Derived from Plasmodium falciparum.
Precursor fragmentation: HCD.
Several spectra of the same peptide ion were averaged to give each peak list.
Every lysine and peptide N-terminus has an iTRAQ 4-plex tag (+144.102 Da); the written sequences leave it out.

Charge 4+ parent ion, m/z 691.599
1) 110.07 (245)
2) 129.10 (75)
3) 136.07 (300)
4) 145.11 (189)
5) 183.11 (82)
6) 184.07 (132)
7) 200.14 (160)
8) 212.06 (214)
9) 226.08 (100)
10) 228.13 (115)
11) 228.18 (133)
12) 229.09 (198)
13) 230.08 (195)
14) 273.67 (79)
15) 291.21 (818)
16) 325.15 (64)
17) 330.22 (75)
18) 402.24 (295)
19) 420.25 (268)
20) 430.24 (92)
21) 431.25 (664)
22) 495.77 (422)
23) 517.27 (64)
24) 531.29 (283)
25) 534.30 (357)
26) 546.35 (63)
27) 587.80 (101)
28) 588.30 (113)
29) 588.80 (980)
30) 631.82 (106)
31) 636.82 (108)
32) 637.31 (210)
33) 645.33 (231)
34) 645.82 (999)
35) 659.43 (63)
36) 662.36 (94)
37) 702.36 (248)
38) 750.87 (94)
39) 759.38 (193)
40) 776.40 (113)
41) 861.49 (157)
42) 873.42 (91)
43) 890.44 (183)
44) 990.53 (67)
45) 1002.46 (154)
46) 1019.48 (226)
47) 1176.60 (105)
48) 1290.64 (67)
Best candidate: KELSDEADNLNNIENNQNEK
ID confidence: almost certain, 99%
Formula: C105[13C]9H187N32[15N]3O44; Explained intensity: 83%; Bond coverage: 16 of 19
Matched peaks: 145.11 = whole tag; 200.14 = int(NL-CO); 228.13 = int(NL); 229.09 = int(NN); 230.08 = int(DN); 273.67 = b2^2; 291.21 = y1; 330.22 = b3^2; 402.24 = y2-H2O; 420.25 = y2; 431.25 = b5^2; 495.77 = b6^2; 517.27 = y3-NH3; 531.29 = b7^2; 534.30 = y3; 546.35 = b2; 588.80 = b8^2; 636.82 = b9-H2O^2; 637.31 = b9-NH3^2; 645.33 = y4-NH3; 645.82 = b9^2; 659.43 = b3; 662.36 = y4; 702.36 = b10^2; 750.87 = b11-NH3^2; 759.38 = b11^2; 776.40 = y5; 861.49 = b5; 873.42 = y6-NH3; 890.44 = y6; 990.53 = b6; 1002.46 = y7-NH3; 1019.48 = y7; 1176.60 = b8; 1290.64 = b9